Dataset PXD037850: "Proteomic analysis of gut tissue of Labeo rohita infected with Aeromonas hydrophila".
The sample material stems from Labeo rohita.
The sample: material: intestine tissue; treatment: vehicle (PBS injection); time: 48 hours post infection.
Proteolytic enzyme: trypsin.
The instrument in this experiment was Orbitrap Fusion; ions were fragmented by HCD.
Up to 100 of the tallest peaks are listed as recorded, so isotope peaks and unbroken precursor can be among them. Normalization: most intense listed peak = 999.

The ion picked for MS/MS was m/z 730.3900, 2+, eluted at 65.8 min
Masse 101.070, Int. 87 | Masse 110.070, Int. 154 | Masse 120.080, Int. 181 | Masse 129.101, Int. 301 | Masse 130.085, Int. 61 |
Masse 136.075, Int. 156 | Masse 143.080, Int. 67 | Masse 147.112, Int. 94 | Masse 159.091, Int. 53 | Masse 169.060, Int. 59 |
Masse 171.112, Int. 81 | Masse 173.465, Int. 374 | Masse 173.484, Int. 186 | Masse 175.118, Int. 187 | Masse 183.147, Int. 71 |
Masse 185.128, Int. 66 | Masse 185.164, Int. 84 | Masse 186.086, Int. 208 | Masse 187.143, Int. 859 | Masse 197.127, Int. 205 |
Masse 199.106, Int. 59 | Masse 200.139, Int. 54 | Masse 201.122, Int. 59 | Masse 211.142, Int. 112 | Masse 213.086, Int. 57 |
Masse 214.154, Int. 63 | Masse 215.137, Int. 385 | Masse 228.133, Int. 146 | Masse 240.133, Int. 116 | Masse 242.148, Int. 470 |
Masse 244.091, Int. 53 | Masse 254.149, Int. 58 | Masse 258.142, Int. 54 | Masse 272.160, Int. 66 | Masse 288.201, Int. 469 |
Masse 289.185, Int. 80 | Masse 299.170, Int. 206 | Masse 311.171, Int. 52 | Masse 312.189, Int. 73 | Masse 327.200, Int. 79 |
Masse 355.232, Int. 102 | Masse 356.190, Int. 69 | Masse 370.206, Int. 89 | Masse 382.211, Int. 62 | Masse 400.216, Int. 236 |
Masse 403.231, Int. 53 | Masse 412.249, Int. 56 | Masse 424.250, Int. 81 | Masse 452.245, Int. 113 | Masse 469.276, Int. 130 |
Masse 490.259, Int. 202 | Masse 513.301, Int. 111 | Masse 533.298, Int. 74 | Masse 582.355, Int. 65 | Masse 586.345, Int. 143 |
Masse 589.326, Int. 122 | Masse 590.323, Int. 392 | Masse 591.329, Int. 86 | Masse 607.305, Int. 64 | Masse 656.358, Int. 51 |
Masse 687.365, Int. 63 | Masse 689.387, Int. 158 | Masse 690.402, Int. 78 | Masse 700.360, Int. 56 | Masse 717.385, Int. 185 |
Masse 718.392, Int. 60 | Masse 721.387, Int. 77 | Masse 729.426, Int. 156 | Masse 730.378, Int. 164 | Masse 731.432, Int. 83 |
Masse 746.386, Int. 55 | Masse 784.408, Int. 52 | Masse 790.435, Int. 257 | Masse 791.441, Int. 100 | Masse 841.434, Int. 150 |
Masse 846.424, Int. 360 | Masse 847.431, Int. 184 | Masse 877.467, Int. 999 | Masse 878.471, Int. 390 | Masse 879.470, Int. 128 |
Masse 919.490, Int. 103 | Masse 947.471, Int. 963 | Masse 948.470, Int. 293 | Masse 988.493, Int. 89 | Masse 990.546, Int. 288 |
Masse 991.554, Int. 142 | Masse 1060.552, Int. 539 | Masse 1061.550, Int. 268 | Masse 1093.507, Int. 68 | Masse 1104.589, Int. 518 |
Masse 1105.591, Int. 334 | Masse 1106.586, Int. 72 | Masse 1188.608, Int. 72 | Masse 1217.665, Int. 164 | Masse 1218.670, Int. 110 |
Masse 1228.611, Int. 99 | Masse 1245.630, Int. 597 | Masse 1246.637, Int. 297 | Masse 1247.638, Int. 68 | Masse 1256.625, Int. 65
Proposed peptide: TLGQLTEQVSDLR
Confidence in the match: 99%
Also possible: none found
Calculated mass: 1458.7678 Da
Mass error: -1.6 ppm
Residues whose order the peaks leave open: T1-L2
Peak annotations: immonium Q (101.07) | y(1) (175.12) | a(2) (187.14) | b(2)-H2O (197.13) | b(2) (215.14) | b(3)-H2O (254.15) | b(3) (272.16) | y(2) (288.20) | int(LGQ) (299.17) | b(4)-H2O (382.21) | b(4) (400.22) | y(3) (403.23) | y(4) (490.26) | b(5) (513.30) | y(5) (589.33) | y(6)-NH3 (700.36) | y(6) (717.39) | y(6) 13C (718.39) | precursor-H2O²⁺ (721.39) | y(7) (846.42) | y(7) 13C (847.43) | y(8) (947.47) | y(8) 13C (948.47) | y(9) (1060.55) | y(9) 13C (1061.55) | y(10) (1188.61) | y(11)-NH3 (1228.61) | y(11) (1245.63) | y(11) 13C (1246.64) | y(11) 13C2 (1247.64)
Further peaks fit a co-eluting peptide: AAVINISTVGGSITR/2 at m/z 729.92, with b(2) (143.08) | b(3) (242.15) | b(4) (355.23) | b(5) (469.28) | y(5) (533.30) | b(6) (582.36) | y(6) (590.32) | y(7) (689.39) | y(8) (790.44) | y(9) (877.47) | y(10) (990.55) | y(11) (1104.59)